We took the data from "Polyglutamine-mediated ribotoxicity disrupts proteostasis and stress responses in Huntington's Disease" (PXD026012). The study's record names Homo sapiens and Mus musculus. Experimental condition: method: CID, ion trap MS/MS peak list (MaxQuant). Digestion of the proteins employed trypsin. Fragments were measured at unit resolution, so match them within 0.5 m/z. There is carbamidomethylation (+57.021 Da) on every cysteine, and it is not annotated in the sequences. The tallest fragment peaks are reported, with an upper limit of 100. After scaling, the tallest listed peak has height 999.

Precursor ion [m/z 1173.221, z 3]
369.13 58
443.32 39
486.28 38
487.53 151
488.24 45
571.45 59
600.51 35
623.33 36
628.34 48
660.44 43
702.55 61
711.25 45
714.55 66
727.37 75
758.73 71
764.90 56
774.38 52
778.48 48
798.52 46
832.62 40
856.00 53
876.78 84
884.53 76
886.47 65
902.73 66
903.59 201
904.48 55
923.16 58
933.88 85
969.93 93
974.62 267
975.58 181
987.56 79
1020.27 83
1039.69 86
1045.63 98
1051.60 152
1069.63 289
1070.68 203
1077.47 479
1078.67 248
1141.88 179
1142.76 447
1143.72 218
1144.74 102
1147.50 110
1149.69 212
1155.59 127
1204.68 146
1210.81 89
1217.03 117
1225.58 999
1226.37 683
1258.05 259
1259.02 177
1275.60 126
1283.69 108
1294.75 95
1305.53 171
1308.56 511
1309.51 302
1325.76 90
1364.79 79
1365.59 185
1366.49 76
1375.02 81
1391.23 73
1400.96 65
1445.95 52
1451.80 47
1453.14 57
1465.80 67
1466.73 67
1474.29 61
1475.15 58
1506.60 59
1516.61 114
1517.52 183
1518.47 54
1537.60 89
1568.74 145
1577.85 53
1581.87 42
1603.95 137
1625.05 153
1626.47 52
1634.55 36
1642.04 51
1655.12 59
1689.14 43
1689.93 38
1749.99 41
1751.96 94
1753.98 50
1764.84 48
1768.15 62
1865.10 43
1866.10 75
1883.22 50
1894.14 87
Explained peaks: 487.53 y4, 600.51 y5, 714.55 y6, 974.62 y8, 1045.63 y9, 1142.76 y10, 1625.05 y14, 1866.10 y16, 933.88 y16++, 1258.05 y22++, 1308.56 y23++, 1364.79 y24++, 1465.80 y26++, 903.59 b9, 1581.87 b15, 1894.14 b18, 1516.61 b28++, 571.45 b6-NH3, 886.47 b9-NH3, 987.56 b10-NH3, 1149.69 b11-H2O, 904.48 b9 isotope, 975.58 y8 isotope, 1143.72 y10 isotope
Proposed peptides: {"NADMGVMALTYDPTTALQN(deam)GFYPAPYNITPNR": "good, 95%"}
Formula: C156H233N39O50S2
Calculated mass: 3516.6330 Da
Bonds covered: 13 of 31
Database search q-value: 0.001
Taxon: Homo sapiens
Stretches of unproven order: N1-V6, M7-A8, Y11-T15, L17-Q18, N19-Y22, P25-Y26, T29-R32